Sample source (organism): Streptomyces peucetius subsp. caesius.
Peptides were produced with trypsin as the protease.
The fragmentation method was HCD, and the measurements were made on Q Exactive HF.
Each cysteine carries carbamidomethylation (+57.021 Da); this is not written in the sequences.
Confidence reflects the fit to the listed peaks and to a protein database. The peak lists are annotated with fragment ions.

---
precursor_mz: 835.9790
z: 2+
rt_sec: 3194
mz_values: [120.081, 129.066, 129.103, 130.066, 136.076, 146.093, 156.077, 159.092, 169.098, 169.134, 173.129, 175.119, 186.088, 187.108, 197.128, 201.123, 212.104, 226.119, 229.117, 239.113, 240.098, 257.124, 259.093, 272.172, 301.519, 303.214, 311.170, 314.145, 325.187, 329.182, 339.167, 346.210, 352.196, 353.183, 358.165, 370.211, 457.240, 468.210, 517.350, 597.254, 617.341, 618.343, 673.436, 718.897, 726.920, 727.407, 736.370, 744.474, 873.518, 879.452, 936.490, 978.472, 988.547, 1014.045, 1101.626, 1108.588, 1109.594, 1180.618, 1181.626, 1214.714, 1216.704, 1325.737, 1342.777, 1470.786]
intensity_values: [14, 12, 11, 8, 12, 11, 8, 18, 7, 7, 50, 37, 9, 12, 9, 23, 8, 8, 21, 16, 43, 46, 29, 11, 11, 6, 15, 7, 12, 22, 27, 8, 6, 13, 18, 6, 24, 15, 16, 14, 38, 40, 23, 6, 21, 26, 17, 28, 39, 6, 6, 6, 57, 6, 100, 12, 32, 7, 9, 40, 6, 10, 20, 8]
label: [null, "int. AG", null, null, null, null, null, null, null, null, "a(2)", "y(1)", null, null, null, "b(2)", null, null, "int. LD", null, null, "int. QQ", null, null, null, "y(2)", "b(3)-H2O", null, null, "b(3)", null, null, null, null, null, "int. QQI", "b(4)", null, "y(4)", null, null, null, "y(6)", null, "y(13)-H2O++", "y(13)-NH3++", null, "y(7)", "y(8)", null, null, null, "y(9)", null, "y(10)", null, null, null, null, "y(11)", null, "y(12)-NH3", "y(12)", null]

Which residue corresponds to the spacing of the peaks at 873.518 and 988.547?
Gap 115.029: aspartate (D), residue mass 115.027.

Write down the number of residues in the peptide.
Peptide length = 15 residues.

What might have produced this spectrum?
1) TVQQILDEAGVTLKR | firm